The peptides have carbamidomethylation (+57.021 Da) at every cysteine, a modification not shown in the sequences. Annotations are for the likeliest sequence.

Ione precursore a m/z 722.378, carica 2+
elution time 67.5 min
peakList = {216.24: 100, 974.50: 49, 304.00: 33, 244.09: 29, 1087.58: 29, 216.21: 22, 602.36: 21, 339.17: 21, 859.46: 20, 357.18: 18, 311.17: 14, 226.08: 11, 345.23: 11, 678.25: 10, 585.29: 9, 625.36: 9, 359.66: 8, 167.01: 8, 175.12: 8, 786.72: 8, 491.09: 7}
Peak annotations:
175.12  y1
345.23  y3
602.36  y6
859.46  y8
974.50  y9
1087.58  y10
244.09  b2
357.18  b3
585.29  b5
226.08  b2-H2O
339.17  b3-H2O
Best hit: ENLLDEQGSIGLR (confidence 99%)
Modified residues: none | Calculated monoisotopic mass: 1442.7365 Da | Intensity explained: 51% | Bonds covered: 7 of 12 | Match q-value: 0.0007 | Protein: Spectrin alpha chain, non-erythrocytic 1 (sptan1, A0A8M9PQF2) | Location: 1033-1045 | Species: Danio rerio | Residues whose order the peaks leave open: E1-N2, E6-Q7, G8-I10, G11-L12

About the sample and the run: Sample source (organism): Danio rerio. Sample conditions: material: photoreceptor outer segments (retina); genotype: wild type sibling; time: adult, 5 months; extract: sucrose gradient enriched outer segments. The protease used was trypsin. Data were collected with HCD fragmentation on Q Exactive HF.